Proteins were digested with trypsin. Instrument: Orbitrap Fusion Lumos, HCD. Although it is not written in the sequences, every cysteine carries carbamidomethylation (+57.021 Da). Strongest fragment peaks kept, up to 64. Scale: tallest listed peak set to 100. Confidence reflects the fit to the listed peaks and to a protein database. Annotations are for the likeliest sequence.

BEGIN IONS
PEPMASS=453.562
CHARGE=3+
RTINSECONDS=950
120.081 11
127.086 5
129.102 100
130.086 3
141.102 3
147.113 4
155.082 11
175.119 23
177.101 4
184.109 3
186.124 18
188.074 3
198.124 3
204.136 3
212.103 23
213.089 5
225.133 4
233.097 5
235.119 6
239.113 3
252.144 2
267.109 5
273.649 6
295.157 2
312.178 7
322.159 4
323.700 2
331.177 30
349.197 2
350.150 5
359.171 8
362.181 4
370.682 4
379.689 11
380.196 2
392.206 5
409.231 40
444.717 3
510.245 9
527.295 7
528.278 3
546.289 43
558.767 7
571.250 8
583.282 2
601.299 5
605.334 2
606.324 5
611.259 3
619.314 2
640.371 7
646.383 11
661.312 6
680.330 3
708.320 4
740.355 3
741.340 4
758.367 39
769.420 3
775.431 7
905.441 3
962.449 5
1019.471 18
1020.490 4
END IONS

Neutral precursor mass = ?
1357.664 Da, the result of (m/z minus 1.00728) times 3.

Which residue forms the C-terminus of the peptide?
Arginine [R].

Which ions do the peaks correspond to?
m/z 120.081: Imm-F
m/z 127.086: internal PG-CO
m/z 155.082: internal PG
m/z 175.119: y1
m/z 186.124: internal GK
m/z 212.103: internal PGG
m/z 213.089: internal PD
m/z 225.133: b3-H2O
m/z 235.119: internal HP
m/z 273.649: y4^2+
m/z 295.157: y2-NH3
m/z 312.178: y2
m/z 322.159: y5-H2O^2+
m/z 359.171: internal PGGF
m/z 370.682: y6-H2O^2+
m/z 379.689: y6^2+
m/z 380.196: b5-NH3
m/z 392.206: y3-NH3
m/z 409.231: y3
m/z 510.245: y9^2+
m/z 528.278: y4-H2O
m/z 546.289: y4
m/z 558.767: y10^2+
m/z 571.250: internal PGGFPD
m/z 661.312: y5
m/z 740.355: y6-H2O
m/z 741.340: y6-NH3
m/z 758.367: y6
m/z 905.441: y7
m/z 962.449: y8
m/z 1019.471: y9

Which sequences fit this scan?
GGKPGGFPDHPHR
Conf.: 99%

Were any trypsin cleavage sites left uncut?
No.